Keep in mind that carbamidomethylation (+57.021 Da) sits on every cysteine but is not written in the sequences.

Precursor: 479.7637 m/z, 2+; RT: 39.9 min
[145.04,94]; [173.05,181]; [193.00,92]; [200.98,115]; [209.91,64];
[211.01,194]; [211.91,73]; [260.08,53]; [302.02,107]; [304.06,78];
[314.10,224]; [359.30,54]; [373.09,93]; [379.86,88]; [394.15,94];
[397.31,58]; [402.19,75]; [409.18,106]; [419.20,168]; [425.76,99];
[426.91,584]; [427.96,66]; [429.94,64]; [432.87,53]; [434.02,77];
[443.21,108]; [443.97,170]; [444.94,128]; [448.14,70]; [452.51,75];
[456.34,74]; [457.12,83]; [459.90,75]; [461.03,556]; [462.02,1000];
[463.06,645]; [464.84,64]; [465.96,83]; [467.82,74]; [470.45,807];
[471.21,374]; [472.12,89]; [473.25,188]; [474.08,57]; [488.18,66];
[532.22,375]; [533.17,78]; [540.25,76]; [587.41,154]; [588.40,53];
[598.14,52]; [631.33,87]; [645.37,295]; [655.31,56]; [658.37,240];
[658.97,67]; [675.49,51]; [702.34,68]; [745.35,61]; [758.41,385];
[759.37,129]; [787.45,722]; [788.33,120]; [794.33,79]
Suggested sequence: AELILDER
Confidence in the match: 0.98
Monoisotopic mass: 957.5131 Da
Mass error: -0.3 ppm
Share of listed intensity explained: 30%
Stretches of unproven order: A1-E2, E7-R8
Annotated peaks: 173.05 -> a2, 200.98 -> b2, 304.06 -> y2, 314.10 -> b3, 379.86 -> y6²⁺, 402.19 -> y3-NH3, 409.18 -> b4-H2O, 419.20 -> y3, 470.45 -> prec-H2O²⁺, 532.22 -> y4, 533.17 -> y4 M+1, 540.25 -> b5, 645.37 -> y5, 655.31 -> b6, 758.41 -> y6, 759.37 -> y6 M+1

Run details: Proteins were proteolysed with trypsin. Fragmented by CID. Low-resolution MS/MS; allow 0.5 m/z on fragment masses.